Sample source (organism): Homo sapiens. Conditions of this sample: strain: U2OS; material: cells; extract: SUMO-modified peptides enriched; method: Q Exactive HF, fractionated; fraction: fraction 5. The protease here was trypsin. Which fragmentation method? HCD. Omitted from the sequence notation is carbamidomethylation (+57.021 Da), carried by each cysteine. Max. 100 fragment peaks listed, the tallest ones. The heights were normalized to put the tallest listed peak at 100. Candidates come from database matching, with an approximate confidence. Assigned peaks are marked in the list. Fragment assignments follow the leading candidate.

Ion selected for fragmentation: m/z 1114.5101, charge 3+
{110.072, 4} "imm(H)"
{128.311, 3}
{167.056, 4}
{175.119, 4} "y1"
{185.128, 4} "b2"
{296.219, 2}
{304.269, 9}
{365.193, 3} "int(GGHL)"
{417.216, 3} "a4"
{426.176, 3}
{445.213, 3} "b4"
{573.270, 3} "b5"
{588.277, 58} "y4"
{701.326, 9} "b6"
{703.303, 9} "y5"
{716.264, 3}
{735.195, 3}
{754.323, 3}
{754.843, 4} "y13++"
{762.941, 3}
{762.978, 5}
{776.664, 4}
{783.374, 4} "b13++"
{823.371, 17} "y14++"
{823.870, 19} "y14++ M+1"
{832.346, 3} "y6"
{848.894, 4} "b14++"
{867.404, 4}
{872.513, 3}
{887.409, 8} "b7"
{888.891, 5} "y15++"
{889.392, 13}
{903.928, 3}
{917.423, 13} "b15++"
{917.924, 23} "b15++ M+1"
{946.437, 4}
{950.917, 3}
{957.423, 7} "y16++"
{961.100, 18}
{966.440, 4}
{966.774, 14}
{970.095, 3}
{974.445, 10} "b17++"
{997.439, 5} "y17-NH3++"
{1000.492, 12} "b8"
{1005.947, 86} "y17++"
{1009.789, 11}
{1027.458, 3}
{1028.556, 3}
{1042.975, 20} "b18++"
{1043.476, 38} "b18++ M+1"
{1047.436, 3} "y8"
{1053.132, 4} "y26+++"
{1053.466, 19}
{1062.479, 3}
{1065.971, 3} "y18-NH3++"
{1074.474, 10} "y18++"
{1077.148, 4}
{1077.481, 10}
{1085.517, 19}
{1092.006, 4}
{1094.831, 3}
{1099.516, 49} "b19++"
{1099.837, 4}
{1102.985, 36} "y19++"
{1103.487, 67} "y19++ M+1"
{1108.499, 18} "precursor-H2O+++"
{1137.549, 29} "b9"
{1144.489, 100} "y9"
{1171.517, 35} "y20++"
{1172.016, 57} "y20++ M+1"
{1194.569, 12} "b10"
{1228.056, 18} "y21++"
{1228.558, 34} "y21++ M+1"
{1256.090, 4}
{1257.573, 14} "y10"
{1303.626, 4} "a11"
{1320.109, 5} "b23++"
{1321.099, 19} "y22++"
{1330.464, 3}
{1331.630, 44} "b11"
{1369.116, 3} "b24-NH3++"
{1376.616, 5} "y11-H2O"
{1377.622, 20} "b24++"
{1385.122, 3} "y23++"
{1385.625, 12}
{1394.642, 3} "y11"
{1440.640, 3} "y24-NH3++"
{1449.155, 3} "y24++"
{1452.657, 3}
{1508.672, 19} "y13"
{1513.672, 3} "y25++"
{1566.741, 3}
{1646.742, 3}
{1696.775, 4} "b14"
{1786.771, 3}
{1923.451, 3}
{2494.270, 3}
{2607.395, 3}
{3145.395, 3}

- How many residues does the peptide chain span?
  Its length is 28 residues.

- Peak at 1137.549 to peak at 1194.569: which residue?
  The difference is 57.020, which corresponds to glycine (G), residue mass 57.021.

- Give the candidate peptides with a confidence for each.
  LAMEQQWLHGHPHMHGGHLPSQEDYYSR
Assignment confidence: 99%